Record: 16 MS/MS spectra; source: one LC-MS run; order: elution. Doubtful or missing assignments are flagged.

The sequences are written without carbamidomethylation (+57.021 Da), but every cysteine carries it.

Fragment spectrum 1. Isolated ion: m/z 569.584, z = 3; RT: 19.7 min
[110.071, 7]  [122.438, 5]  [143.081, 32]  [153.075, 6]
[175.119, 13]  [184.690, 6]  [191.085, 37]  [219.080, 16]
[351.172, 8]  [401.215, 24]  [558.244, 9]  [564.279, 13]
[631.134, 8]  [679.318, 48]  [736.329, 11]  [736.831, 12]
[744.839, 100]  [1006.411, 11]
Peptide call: SMMGEREGQHYPER
How sure: 90%
Also possible: none
Neutral mass: 1705.730 Da
Peak identities: 110.071: imm. H; 175.119: y(1)+; 191.085: a(2)+; 219.080: b(2)+; 351.172: y(5)++; 401.215: y(3)+; 564.279: y(4)+; 679.318: y(11)++; 736.329: y(12)-NH3++; 736.831: y(12)-NH3++ 13C; 744.839: y(12)++; 1006.411: b(9)+

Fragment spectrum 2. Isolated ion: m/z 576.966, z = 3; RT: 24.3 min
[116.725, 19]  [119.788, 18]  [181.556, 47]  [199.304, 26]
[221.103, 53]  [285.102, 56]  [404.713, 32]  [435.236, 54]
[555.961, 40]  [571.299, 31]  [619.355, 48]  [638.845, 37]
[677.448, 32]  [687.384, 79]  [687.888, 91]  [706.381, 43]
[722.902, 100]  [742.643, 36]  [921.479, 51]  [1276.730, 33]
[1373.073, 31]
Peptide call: M(ox)HAPGKGLSQSALPYR
How sure: 90%
Also possible: none
Neutral mass: 1727.876 Da
Peak identities: 221.103: b(2)-CH4SO+; 285.102: b(2)+; 404.713: b(8)++; 435.236: y(3)+; 571.299: p-NH3+++; 619.355: y(5)+; 638.845: y(12)++; 687.384: y(13)++; 687.888: y(13)++ 13C; 706.381: y(6)+; 722.902: y(14)++; 921.479: y(8)+

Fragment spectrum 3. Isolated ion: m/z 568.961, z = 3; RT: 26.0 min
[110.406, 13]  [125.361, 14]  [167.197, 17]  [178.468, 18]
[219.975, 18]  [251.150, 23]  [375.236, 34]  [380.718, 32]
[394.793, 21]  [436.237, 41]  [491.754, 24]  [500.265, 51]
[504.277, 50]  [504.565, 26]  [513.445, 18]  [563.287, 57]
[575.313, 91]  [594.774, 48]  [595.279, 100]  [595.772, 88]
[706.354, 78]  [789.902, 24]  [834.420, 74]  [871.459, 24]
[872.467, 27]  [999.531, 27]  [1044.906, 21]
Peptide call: KERESLQQMAEVTR
How sure: 90%
Also possible: none
Neutral mass: 1703.861 Da
Peak identities: 375.236: y(3)+; 436.237: b(7)++; 491.754: b(8)-NH3++; 500.265: b(8)++; 504.277: y(4)+; 563.287: p-NH3+++; 575.313: y(5)+; 706.354: y(6)+; 834.420: y(7)+; 871.459: b(7)+; 999.531: b(8)+

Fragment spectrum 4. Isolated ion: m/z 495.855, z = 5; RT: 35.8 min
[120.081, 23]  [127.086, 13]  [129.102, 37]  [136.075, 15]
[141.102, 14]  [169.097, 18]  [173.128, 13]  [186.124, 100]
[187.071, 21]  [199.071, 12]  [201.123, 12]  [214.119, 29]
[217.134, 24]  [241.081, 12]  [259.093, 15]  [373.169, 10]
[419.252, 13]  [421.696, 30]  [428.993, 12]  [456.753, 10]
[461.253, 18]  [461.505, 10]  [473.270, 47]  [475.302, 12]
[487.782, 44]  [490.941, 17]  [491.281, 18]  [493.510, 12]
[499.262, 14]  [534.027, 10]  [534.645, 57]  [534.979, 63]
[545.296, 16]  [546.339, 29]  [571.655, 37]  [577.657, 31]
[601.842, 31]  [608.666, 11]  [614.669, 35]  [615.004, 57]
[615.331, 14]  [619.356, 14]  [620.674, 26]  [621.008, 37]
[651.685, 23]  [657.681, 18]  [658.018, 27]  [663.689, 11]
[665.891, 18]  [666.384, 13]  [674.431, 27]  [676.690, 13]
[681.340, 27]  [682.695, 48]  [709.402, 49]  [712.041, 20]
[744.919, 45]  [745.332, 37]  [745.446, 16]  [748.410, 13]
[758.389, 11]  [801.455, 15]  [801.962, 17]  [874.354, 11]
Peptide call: NVESGEEELASKLDHYKAKATR
How sure: 99%
Also possible: none
Neutral mass: 2474.239 Da
Peak identities: 136.075: imm. Y; 186.124: a(2)+; 187.071: int(GE); 214.119: b(2)+; 241.081: int(EE-H2O); 259.093: int(EE); 419.252: y(7)++; 473.270: y(12)+++; 475.302: y(4)+; 487.782: y(8)++; 534.645: y(14)+++; 534.979: y(14)+++ 13C; 545.296: y(9)++; 546.339: y(5)+; 577.657: y(15)+++; 601.842: y(10)++; 620.674: y(16)+++; 621.008: y(16)+++ 13C; 663.689: y(17)+++; 665.891: y(11)++; 674.431: y(6)+; 682.695: y(18)+++; 709.402: y(12)++; 744.919: y(13)++; 801.455: y(14)++; 801.962: y(14)++ 13C; 874.354: b(8)+

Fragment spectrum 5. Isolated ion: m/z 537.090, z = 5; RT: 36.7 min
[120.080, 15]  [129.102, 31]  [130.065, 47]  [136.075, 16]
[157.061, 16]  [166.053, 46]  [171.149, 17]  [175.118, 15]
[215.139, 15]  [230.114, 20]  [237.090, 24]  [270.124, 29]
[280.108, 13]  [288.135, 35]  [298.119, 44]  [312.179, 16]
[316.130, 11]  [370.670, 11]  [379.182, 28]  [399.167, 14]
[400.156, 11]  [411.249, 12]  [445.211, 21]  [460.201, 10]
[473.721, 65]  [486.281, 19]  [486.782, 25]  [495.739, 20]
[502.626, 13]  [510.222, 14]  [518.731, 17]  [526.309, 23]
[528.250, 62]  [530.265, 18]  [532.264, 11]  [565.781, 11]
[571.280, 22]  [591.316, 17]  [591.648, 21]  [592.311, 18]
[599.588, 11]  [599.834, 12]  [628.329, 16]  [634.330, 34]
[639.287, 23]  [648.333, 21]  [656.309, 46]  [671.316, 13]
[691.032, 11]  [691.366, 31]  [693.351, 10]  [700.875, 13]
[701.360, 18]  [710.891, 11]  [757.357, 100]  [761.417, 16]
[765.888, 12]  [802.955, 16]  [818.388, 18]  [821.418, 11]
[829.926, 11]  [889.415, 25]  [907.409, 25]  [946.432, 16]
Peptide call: ESAPLKGKALGKEEIALGGGGFCVHR
How sure: 90%
Also possible: none
Neutral mass: 2680.414 Da
Peak identities: 120.080: imm. F; 175.118: y(1)+; 312.179: y(2)+; 411.249: y(3)+; 445.211: y(8)++; 473.721: y(9)++; 530.265: y(10)++; 565.781: y(11)++; 571.280: y(4)+; 710.891: b(14)-H2O++; 802.955: b(16)-H2O++; 889.415: y(8)+; 946.432: y(9)+
Likely interfering peptide: EWTQKYAM(ox) (2+), giving 166.053: y(1)+; 237.090: y(2)+; 316.130: b(2)+; 400.156: y(3)+; 528.250: y(4)+; 656.309: y(5)+; 757.357: y(6)+

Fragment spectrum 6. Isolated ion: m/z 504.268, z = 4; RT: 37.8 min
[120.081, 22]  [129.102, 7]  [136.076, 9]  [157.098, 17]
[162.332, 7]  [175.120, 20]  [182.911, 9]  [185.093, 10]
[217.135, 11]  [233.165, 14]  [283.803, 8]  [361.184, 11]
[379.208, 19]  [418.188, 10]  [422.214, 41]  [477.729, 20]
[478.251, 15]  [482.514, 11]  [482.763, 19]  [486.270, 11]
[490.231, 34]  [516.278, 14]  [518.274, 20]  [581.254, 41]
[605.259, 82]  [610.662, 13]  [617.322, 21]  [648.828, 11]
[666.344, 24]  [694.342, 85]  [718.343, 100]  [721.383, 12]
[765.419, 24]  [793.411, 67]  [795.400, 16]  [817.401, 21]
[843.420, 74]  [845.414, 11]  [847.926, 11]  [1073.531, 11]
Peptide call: SPFLQKQLTQPETHFGR
How sure: 90%
Also possible: none
Neutral mass: 2013.043 Da
Peak identities: 120.081: imm. F; 157.098: a(2)+; 175.120: y(1)+; 185.093: b(2)+; 379.208: y(3)+; 422.214: y(7)++; 477.729: y(8)-NH3++; 482.514: y(16)++++; 482.763: y(16)++++ 13C; 516.278: y(4)+; 610.662: y(15)+++; 617.322: y(5)+; 648.828: y(11)-NH3++; 721.383: y(12)++; 843.420: y(7)+
Likely interfering peptide: RCTYLVLDEADR (3+), giving 361.184: y(3)+; 418.188: b(3)+; 490.231: y(4)+; 581.254: b(4)+; 605.259: y(5)+; 694.342: b(5)+; 718.343: y(6)+; 793.411: b(6)+

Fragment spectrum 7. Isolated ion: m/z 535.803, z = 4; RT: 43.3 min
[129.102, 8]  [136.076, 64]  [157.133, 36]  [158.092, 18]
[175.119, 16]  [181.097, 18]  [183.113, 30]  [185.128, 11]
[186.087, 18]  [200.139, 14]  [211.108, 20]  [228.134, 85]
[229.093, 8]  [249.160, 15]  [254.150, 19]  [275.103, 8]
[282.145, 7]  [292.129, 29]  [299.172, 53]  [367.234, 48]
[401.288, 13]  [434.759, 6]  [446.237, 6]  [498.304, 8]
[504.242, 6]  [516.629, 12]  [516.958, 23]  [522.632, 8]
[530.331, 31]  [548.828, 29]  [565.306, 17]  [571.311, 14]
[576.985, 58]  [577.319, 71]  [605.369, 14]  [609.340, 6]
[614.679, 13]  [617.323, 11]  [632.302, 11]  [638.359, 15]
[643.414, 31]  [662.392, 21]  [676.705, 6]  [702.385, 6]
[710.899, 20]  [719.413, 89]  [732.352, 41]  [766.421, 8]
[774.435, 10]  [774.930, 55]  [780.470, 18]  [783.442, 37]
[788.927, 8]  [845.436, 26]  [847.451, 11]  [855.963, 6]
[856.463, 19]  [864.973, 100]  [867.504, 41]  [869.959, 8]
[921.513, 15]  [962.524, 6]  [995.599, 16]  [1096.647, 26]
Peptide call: LNAIYQNNLTKSHIEIIR
How sure: 99%
Also possible: none
Neutral mass: 2139.183 Da
Peak identities: 136.076: imm. Y; 157.133: int(AI-CO); 158.092: y(1)-NH3+; 175.119: y(1)+; 185.128: int(AI); 186.087: int(NA); 200.139: a(2)+; 211.108: b(2)-NH3+; 228.134: b(2)+; 229.093: int(NN); 282.145: b(3)-NH3+; 292.129: int(YQ); 299.172: b(3)+; 401.288: y(3)+; 498.304: y(8)++; 522.632: y(13)+++; 530.331: y(4)+; 548.828: y(9)++; 576.985: y(14)+++; 577.319: y(14)+++ 13C; 605.369: y(10)++; 614.679: y(15)+++; 638.359: y(16)+++; 643.414: y(5)+; 662.392: y(11)++; 710.899: y(12)-NH3++; 719.413: y(12)++; 774.435: y(13)-H2O++; 774.930: y(13)-NH3++; 780.470: y(6)+; 783.442: y(13)++; 855.963: y(14)-H2O++; 856.463: y(14)-NH3++; 864.973: y(14)++; 867.504: y(7)+; 921.513: y(15)++; 995.599: y(8)+; 1096.647: y(9)+
Likely interfering peptide: GGIIDLEAER (2+), giving 504.242: y(4)+; 617.323: y(5)+; 732.352: y(6)+; 845.436: y(7)+

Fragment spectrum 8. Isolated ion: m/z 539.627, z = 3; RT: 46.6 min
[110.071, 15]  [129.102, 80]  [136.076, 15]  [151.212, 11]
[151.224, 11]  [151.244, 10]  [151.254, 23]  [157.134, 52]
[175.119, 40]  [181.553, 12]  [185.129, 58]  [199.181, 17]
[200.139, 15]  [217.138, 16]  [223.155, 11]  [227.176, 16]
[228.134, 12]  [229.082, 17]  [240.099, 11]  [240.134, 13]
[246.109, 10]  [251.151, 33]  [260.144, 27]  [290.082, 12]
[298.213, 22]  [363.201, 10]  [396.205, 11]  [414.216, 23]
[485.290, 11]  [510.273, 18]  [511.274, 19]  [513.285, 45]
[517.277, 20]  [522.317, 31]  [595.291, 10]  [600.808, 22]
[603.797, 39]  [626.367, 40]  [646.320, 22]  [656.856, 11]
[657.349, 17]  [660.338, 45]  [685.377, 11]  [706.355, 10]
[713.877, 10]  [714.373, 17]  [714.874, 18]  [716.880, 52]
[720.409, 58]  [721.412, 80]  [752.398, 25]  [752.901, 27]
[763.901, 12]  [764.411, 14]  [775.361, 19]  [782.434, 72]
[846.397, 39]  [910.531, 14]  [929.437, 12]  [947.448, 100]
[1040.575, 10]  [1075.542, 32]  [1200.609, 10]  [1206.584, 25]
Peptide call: LAILMKTAEENLDR
How sure: 99%
Also possible: none
Neutral mass: 1615.859 Da
Peak identities: 157.134: a(2)+; 175.119: y(1)+; 185.129: b(2)+; 298.213: b(3)+; 517.277: y(4)+; 603.797: y(10)++; 646.320: y(5)+; 660.338: y(11)++; 716.880: y(12)++; 752.398: y(13)++; 752.901: y(13)++ 13C; 775.361: y(6)+; 846.397: y(7)+; 929.437: y(8)-H2O+; 947.448: y(8)+; 1075.542: y(9)+; 1206.584: y(10)+
Likely interfering peptide: HLYVLVNLCEKPYPLHR (4+), giving 251.151: b(2)+; 414.216: b(3)+; 513.285: b(4)+; 522.317: y(4)+; 626.367: b(5)+; 685.377: y(5)+; 782.434: y(6)+; 910.531: y(7)+

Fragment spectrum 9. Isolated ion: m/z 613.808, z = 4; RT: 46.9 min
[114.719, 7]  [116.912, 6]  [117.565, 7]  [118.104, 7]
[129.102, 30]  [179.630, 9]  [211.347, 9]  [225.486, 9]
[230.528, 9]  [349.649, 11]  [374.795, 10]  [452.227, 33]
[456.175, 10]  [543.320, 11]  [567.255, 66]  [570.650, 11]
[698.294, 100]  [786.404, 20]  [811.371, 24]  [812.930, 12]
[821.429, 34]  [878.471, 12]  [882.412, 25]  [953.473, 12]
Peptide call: KVSDLENEAKKQEAAIMDYNR
How sure: 90%
Also possible: none
Neutral mass: 2451.203 Da
Peak identities: 349.649: y(5)++; 452.227: y(3)+; 543.320: b(5)+; 567.255: y(4)+; 698.294: y(5)+; 786.404: b(7)+; 811.371: y(6)+; 821.429: b(15)++; 882.412: y(7)+

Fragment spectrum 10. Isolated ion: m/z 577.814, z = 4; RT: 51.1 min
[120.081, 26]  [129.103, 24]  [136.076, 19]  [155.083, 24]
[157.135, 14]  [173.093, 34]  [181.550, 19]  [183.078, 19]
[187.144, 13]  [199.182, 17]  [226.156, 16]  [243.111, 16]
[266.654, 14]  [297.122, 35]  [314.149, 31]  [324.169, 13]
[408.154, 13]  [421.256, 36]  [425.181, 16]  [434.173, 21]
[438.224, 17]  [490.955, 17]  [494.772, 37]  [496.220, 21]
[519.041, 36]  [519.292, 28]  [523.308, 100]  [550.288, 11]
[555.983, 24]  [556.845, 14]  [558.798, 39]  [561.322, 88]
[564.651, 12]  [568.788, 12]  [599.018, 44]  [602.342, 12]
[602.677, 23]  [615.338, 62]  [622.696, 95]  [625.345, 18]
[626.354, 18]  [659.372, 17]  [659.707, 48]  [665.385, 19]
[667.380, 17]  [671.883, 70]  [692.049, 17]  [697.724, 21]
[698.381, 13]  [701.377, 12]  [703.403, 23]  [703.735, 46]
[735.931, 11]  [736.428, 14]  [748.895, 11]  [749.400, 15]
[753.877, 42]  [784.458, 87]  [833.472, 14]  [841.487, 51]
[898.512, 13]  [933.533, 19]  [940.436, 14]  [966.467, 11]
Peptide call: EANQAINPKLLQLVEDRGSGR
How sure: 99%
Also possible: none
Neutral mass: 2307.227 Da
Peak identities: 173.093: a(2)+; 183.078: b(2)-H2O+; 226.156: int(PK); 243.111: int(NQ); 266.654: y(5)++; 297.122: b(3)-H2O+; 314.149: int(ANQ); 324.169: y(6)++; 425.181: b(4)-H2O+; 438.224: y(8)++; 490.955: y(13)+++; 494.772: y(9)++; 496.220: b(5)-H2O+; 523.308: y(14)+++; 550.288: y(10)-NH3++; 558.798: y(10)++; 561.322: y(15)+++; 599.018: y(16)+++; 615.338: y(11)++; 622.696: y(17)+++; 665.385: y(18)+++; 671.883: y(12)++; 703.403: y(19)+++; 703.735: y(19)+++ 13C; 735.931: y(13)++; 736.428: y(13)++ 13C; 784.458: y(14)++; 841.487: y(15)++; 933.533: y(17)++

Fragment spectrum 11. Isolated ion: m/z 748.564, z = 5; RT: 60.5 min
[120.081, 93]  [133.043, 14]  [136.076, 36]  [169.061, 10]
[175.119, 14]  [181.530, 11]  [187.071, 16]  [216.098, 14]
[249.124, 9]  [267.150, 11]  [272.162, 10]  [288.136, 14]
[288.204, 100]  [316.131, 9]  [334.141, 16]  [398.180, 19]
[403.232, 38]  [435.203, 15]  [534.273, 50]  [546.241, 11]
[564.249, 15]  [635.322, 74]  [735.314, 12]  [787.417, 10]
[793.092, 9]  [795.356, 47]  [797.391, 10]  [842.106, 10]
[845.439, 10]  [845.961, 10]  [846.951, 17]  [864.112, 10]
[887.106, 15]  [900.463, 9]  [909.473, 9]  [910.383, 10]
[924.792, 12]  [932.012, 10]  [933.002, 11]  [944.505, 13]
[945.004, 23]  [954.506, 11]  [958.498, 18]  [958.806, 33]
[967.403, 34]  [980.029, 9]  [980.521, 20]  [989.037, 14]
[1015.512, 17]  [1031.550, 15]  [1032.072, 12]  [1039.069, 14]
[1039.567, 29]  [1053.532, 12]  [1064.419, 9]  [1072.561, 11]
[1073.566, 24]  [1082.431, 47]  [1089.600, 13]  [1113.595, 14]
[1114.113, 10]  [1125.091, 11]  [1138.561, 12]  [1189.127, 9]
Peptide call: EGFFTNGLTLGAKKCSVIRDSLYVDGDCTMDIR
How sure: 90%
Also possible: none
Neutral mass: 3737.784 Da
Peak identities: 120.081: imm. F; 133.043: imm. C(cam); 136.076: imm. Y; 169.061: b(2)-H2O+; 175.119: y(1)+; 187.071: b(2)+; 216.098: int(TN); 249.124: int(FT); 272.162: int(GLT); 288.204: y(2)+; 316.131: b(3)-H2O+; 334.141: b(3)+; 398.180: y(6)++; 403.232: y(3)+; 534.273: y(4)+; 564.249: b(5)-H2O+; 635.322: y(5)+; 735.314: b(7)-H2O+; 795.356: y(6)+; 887.106: y(23)+++; 910.383: y(7)+; 967.403: y(8)+; 1031.550: b(19)-H2O++; 1064.419: y(9)-H2O+; 1082.431: y(9)+; 1189.127: b(22)-H2O++

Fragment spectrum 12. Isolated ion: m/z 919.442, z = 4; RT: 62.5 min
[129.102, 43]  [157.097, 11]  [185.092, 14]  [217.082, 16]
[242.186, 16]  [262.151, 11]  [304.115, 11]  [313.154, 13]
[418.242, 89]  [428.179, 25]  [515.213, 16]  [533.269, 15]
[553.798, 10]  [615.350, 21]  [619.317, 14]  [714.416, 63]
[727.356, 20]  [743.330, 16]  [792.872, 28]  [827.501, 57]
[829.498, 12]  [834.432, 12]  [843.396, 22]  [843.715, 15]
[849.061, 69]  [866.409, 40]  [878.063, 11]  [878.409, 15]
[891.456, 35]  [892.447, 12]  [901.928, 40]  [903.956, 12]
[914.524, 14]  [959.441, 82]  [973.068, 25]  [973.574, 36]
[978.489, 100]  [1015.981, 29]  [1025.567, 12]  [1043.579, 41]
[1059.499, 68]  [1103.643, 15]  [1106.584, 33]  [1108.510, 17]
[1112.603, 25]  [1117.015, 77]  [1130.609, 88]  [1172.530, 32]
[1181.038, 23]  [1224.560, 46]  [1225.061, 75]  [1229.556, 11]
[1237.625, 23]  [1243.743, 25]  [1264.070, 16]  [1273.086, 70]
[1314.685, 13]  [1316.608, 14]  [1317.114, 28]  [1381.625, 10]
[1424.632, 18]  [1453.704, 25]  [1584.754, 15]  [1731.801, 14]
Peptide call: LKASSQVLSESPSQDSLDAFMSEMKSGSTLDGVSR
How sure: 99%
Also possible: none
Neutral mass: 3673.739 Da
Peak identities: 129.102: int(GV-CO); 157.097: int(GV); 185.092: int(SP); 217.082: int(SE); 242.186: b(2)+; 262.151: y(2)+; 304.115: int(SES); 313.154: int(PSQ); 418.242: y(4)+; 428.179: int(PSQD); 515.213: int(PSQDS); 533.269: y(5)+; 553.798: y(11)++; 615.350: b(6)+; 619.317: y(12)++; 714.416: b(7)+; 727.356: y(14)++; 792.872: y(15)++; 827.501: b(8)+; 834.432: y(8)+; 849.061: y(24)+++; 866.409: y(16)++; 878.063: y(25)+++; 891.456: y(9)+; 901.928: y(17)++; 914.524: b(9)+; 959.441: y(18)++; 978.489: y(10)+; 1015.981: y(19)++; 1025.567: b(10)-H2O+; 1043.579: b(10)+; 1059.499: y(20)++; 1106.584: y(11)+; 1108.510: y(21)-NH3++; 1112.603: b(11)-H2O+; 1117.015: y(21)++; 1130.609: b(11)+; 1172.530: y(22)-NH3++; 1181.038: y(22)++; 1224.560: y(23)++; 1225.061: y(23)++ 13C; 1237.625: y(12)+; 1264.070: y(24)-H2O++; 1273.086: y(24)++; 1314.685: b(13)+; 1316.608: y(25)++; 1317.114: y(25)++ 13C; 1424.632: y(27)++; 1453.704: y(14)+; 1584.754: y(15)+; 1731.801: y(16)+

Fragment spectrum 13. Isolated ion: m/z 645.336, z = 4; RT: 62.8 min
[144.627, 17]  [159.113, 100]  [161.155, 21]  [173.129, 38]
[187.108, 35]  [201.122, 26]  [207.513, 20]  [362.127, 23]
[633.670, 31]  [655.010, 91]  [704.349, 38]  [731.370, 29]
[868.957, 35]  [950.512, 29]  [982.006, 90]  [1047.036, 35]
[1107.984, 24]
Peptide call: SVSLTGAPESVQKAKM(ox)MLDDIVSR
How sure: 30%
Also possible: SVSLTGAPESVQKAKMM(ox)LDDIVSR (30%)
Too few site-determining ions to place the modification firmly.
Neutral mass: 2577.315 Da
Peak identities, taking the likeliest candidate: 159.113: a(2)+; 187.108: b(2)+; 655.010: y(17)+++; 704.349: y(6)+; 731.370: y(20)+++; 868.957: y(15)++; 982.006: y(17)++

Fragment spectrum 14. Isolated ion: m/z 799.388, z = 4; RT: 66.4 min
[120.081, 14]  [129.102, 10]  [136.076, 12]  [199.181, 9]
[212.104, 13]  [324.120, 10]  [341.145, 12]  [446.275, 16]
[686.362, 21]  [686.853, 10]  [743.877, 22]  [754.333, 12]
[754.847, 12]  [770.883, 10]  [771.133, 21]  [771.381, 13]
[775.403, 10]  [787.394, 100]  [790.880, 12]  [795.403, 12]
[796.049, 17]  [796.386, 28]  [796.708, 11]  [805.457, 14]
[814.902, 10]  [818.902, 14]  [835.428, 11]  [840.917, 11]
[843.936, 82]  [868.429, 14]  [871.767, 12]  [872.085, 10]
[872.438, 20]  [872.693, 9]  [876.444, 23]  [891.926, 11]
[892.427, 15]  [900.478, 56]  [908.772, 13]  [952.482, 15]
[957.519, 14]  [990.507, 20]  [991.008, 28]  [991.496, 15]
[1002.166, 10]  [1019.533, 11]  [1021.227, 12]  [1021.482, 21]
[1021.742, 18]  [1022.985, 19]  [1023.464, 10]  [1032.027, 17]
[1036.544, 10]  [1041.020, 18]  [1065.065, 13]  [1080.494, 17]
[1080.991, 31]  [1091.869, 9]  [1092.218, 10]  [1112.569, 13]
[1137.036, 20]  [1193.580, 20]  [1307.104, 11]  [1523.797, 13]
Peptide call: NPELQNLLLDDFFKSAVENCQDSWRR
How sure: 90%
Also possible: none
Neutral mass: 3193.523 Da
Peak identities: 120.081: imm. F; 212.104: b(2)+; 324.120: b(3)-NH3+; 341.145: b(3)+; 754.333: y(12)++; 770.883: y(25)++++; 771.133: y(25)++++ 13C; 771.381: y(25)++++ 13C2; 796.049: y(19)+++; 796.386: y(19)+++ 13C; 835.428: b(14)-H2O++; 871.767: y(21)+++; 891.926: y(14)++; 892.427: y(14)++ 13C; 1022.985: y(16)++; 1080.494: y(17)++; 1080.991: y(17)++ 13C; 1137.036: y(18)++; 1193.580: y(19)++; 1307.104: y(21)++

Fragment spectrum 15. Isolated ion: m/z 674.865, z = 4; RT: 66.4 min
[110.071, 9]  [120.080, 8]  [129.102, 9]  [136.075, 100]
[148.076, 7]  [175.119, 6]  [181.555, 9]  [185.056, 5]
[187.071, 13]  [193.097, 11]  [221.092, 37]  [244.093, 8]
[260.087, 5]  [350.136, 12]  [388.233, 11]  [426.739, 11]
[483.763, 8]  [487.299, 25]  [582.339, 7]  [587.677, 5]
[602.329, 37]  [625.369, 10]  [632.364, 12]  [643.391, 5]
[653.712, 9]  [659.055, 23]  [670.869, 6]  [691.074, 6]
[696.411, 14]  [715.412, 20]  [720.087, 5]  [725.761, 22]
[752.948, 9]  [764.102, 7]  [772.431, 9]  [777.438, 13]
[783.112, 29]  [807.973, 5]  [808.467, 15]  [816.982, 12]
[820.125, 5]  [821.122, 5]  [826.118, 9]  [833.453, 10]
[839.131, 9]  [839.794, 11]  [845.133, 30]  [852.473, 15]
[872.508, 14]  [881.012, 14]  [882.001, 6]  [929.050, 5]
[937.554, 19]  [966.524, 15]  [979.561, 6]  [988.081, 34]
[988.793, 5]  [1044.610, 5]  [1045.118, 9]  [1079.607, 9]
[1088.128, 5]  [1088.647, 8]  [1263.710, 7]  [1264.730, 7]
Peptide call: YGEGDSLTLQQLKALLNHLDVGVGR
How sure: 99%
Also possible: none
Neutral mass: 2695.431 Da
Peak identities: 110.071: imm. H; 136.075: imm. Y; 175.119: y(1)+; 187.071: int(GE); 193.097: a(2)+; 221.092: b(2)+; 244.093: int(GEG); 260.087: int(GDS); 350.136: b(3)+; 388.233: y(4)+; 426.739: y(8)++; 483.763: y(9)++; 487.299: y(5)+; 587.677: y(16)+++; 602.329: y(6)+; 625.369: y(17)+++; 632.364: y(12)++; 659.055: y(18)+++; 696.411: y(13)++; 715.412: y(7)+; 725.761: y(20)+++; 752.948: y(14)++; 764.102: y(21)+++; 783.112: y(22)+++; 807.973: y(15)-H2O++; 808.467: y(15)-NH3++; 816.982: y(15)++; 826.118: y(23)+++; 845.133: y(24)+++; 852.473: y(8)+; 872.508: y(16)-NH3++; 881.012: y(16)++; 929.050: y(17)-NH3++; 937.554: y(17)++; 966.524: y(9)+; 979.561: y(18)-NH3++; 988.081: y(18)++; 1044.610: y(19)++; 1045.118: y(19)++ 13C; 1079.607: y(10)+; 1088.128: y(20)++; 1263.710: y(12)+

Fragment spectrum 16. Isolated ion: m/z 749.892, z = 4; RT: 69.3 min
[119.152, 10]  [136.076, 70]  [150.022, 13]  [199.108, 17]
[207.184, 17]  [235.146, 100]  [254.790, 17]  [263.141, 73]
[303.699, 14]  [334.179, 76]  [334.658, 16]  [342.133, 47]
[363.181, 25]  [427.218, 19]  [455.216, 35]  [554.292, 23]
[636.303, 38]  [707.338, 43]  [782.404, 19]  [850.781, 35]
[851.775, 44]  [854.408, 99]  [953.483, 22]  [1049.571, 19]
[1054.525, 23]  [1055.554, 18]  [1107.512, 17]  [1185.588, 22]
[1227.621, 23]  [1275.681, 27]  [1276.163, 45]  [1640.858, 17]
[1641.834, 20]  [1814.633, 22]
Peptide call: VYALPEDLVEVKPKMVMTVFACLMGR
How sure: 90%
Also possible: none
Neutral mass: 2995.539 Da
Peak identities: 136.076: imm. Y; 235.146: a(2)+; 263.141: b(2)+; 334.179: b(3)+; 342.133: int(PED); 363.181: y(3)+; 455.216: int(LPED); 636.303: y(5)+; 707.338: y(6)+; 850.781: y(22)+++; 854.408: y(7)+; 953.483: y(8)+; 1054.525: y(9)+

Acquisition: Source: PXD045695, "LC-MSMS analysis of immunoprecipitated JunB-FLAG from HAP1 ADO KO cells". Sampled organism(s): Homo sapiens. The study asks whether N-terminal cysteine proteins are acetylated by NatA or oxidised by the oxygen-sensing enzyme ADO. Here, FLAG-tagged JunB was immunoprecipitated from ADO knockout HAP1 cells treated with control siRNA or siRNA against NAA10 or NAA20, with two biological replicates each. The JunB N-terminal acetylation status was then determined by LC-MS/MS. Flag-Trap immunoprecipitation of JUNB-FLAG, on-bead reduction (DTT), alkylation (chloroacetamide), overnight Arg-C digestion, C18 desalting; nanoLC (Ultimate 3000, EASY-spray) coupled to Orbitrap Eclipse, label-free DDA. Recorded for this sample: strain: HAP1; material: cells; genotype: ADO knockout, transfected with JUNB-FLAG plasmid; health: chronic myelogenous leukemia derived cell line; treatment: non-targeting control siRNA; dose: 25 nM siRNA; medium: IMDM; extract: JUNB-FLAG immunoprecipitation (Flag-Trap), Arg-C digest. Acquired on Orbitrap Eclipse with HCD.